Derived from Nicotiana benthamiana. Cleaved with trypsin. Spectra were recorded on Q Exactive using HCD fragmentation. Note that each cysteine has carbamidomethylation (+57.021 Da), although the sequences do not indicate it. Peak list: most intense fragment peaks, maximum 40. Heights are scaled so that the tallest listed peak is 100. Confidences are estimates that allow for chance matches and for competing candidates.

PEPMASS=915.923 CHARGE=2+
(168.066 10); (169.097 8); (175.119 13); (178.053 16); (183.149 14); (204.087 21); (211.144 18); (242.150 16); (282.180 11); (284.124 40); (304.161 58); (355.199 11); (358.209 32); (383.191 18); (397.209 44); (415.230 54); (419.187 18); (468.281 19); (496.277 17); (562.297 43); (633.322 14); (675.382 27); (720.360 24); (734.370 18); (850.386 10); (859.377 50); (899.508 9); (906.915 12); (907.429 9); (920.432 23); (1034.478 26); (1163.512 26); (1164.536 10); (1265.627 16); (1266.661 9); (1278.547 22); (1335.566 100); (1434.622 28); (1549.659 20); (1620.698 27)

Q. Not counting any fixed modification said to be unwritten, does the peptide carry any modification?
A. None.

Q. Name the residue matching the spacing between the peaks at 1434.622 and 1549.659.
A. The separation is 115.037, consistent with aspartate (D) at residue mass 115.027.

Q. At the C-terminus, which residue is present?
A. Arginine, symbol R.

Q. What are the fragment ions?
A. 175.119 = y1+ +R; 304.161 = y2+ +E; 419.187 = y3+ +D; 633.322 = y5+ +TI; 734.370 = y6+ +T; 920.432 = y8+ +GE; 1034.478 = y9+ +N; 1163.512 = y10+ +E; 1278.547 = y11+ +D; 1335.566 = y12+ +G; 1434.622 = y13+ +V; 1549.659 = y14+ +D; 1620.698 = y15+ +A; 859.377 = y16++ +P; 211.144 = b2+ +LP; 282.180 = b3+ +A; 397.209 = b4+ +D; 496.277 = b5+ +V; 183.149 = a2+; 468.281 = a5+; 906.915 = parent-H2O++; 169.097 = PA internal; 284.124 = PAD internal; 383.191 = PADV internal

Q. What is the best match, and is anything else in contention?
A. LPADVGDENGETTIDER
How sure: high

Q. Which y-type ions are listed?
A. y1, y2, y3, y5, y6, y8, y9, y10, y11, y12, y13, y14, y15 and y16.

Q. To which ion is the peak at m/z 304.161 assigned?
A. Identity of m/z 304.161: y2+ - the last 2 residues (ER), charge 1+.

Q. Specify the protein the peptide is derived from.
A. Protein GDAP2 homolog (LOC104249825, A0A1U7YNF8, Nicotiana sylvestris), residues 261 to 277 (not unique: other genes encoding it, 2).

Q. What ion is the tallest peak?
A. mz=1335.566; ion=y12+; description=the last 12 residues (GDENGETTIDER), charge 1+